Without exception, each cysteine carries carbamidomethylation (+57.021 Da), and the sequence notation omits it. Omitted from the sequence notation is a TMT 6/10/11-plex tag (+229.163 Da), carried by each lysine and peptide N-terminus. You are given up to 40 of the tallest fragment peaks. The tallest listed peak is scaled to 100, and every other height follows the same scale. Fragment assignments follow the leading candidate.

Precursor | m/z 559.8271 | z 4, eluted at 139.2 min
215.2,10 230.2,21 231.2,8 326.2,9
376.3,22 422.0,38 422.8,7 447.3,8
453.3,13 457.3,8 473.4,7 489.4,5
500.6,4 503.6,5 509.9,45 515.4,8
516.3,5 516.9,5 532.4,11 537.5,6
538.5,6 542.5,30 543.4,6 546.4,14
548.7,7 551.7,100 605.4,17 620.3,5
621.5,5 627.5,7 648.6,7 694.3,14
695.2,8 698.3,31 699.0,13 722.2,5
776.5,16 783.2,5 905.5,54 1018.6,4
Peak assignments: no assignments
Candidates, best first: no reliable match

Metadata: Organism of origin: Homo sapiens. Proteins were proteolysed with trypsin. Spectra from Orbitrap Fusion Lumos, fragmentation method CID. Fragment m/z values are accurate only to about 0.5.